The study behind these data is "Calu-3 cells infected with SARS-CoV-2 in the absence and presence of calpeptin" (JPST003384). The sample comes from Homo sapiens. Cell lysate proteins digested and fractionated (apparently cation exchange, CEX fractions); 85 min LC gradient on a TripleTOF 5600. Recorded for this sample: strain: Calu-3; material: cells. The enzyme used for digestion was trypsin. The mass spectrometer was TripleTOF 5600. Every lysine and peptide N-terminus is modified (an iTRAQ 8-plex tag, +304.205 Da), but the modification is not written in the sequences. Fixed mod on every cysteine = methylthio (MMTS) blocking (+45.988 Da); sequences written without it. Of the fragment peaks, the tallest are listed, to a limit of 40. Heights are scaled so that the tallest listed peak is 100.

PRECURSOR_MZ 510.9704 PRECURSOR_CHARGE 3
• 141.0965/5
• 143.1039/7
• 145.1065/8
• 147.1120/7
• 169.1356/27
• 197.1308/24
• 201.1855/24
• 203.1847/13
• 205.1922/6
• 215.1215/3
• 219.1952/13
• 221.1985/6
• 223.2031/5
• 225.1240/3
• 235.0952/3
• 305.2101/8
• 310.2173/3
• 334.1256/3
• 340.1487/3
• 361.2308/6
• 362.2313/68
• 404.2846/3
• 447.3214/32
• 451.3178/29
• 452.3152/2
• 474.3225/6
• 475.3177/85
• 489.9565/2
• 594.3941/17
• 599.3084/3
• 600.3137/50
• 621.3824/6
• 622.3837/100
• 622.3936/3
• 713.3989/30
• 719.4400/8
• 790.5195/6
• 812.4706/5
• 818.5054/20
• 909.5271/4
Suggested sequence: GIFPVLCK
Confidence in the match: very strong
Alternatives: nothing close
Chemical formula: C57[13C]14H119N15[15N]2O15S2
Theoretical neutral mass: 1529.8923 Da
Precursor mass error: -1.9 ppm
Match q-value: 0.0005
From protein: Pyruvate kinase PKM (PKM, P14618)
Protein positions: 468-475
Taxon: Homo sapiens
Residues the ladder does not order: none
Fragment ions: {"305.2101": "intact tag", "362.2313": "b1+", "447.3214": "a2+", "451.3178": "y1+", "475.3177": "b2+", "594.3941": "a3+", "600.3137": "y2+", "622.3837": "b3+", "713.3989": "y3+", "719.4400": "b4+", "812.4706": "y4+", "818.5054": "b5+", "909.5271": "y5+"}